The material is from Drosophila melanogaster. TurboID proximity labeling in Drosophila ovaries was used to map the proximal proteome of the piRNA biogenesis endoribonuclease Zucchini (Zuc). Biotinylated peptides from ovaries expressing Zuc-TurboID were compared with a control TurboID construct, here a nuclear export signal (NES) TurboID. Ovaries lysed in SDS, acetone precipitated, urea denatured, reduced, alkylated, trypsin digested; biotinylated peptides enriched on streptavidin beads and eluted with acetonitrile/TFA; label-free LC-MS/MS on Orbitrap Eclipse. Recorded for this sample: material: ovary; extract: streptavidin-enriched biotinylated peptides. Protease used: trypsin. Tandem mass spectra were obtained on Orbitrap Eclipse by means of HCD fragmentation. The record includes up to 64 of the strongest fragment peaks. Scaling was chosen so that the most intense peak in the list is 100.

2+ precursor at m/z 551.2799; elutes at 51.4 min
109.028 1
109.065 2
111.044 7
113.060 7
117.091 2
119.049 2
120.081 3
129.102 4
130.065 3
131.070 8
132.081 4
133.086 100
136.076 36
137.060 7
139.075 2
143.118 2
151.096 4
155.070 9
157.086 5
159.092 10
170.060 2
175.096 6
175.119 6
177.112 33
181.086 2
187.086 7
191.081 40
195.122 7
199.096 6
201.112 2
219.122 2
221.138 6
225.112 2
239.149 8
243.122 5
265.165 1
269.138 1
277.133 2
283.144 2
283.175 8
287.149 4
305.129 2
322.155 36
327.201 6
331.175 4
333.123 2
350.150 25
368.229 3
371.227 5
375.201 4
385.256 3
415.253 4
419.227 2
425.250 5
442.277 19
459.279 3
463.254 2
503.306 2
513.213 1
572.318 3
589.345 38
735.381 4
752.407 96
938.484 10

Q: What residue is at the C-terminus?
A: Arginine, symbol R.

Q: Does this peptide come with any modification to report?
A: No.

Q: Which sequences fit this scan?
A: YWYFGPLR
Conf.: confident

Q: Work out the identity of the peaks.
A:
- imm. F, 120.081
- imm. Y, 136.076
- imm. W, 159.092
- y1, 175.119
- a2, 322.155
- b2, 350.150
- y3-NH3, 368.229
- y3, 385.256
- y4-NH3, 425.250
- y4, 442.277
- b3, 513.213
- y5-NH3, 572.318
- y5, 589.345
- y6-NH3, 735.381
- y6, 752.407
- y7, 938.484